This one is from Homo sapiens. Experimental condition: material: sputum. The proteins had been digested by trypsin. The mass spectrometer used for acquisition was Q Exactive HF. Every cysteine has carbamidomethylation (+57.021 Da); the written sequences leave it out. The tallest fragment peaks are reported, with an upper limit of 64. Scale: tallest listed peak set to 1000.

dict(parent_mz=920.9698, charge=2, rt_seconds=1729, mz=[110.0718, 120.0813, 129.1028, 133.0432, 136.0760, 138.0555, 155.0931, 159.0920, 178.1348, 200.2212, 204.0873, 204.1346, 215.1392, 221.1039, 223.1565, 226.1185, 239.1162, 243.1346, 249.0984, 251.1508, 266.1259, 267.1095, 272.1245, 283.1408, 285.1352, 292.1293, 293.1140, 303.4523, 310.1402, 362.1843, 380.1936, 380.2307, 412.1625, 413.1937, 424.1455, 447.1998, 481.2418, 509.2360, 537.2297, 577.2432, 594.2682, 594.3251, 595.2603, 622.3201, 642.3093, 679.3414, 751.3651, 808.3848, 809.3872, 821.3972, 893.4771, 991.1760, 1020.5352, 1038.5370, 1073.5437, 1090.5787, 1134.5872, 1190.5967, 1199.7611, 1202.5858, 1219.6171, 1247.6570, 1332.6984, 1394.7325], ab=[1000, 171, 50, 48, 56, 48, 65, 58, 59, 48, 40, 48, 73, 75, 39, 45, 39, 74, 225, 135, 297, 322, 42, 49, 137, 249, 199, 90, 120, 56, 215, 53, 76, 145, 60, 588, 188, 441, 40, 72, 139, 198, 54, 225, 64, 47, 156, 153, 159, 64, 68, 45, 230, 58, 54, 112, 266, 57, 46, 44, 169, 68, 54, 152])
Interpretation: LEEHLEGIVNIFHQY
Confidence: secure
Modifications: none; Elemental formula: C85H125N21O25; Calculated mass: 1839.9155 Da; Error: +5.2 ppm; Cleavages seen: 10 of 14; Observed mass: 1839.925 Da; Specificity: one end was not made by the enzyme; Order not shown by the fragments: L1-E2, E3-H4, I8-V9, Q14-Y15
Interpreted peaks: 110.0718 = imm H, 120.0813 = imm F, 136.0760 = imm Y, 215.1392 = a2, 223.1565 = internal HL-CO, 239.1162 = internal EH-CO, 243.1346 = b2, 249.0984 = internal EH-H2O, 251.1508 = internal HL, 266.1259 = internal HQ, 267.1095 = internal EH, 285.1352 = internal FH, 292.1293 = y2-H2O, 293.1140 = y2-NH3, 310.1402 = y2, 362.1843 = internal EHL-H2O, 380.1936 = internal EHL, 413.1937 = internal FHQ, 447.1998 = y3, 481.2418 = a4, 509.2360 = b4, 577.2432 = y4-NH3, 594.2682 = y4, 594.3251 = a5, 622.3201 = b5, 751.3651 = b6, 808.3848 = b7, 809.3872 = b7 13C, 821.3972 = y6, 1020.5352 = b9, 1073.5437 = y9-NH3, 1090.5787 = y9, 1134.5872 = b10, 1202.5858 = y10-NH3, 1219.6171 = y10, 1247.6570 = b11, 1332.6984 = y11, 1394.7325 = b12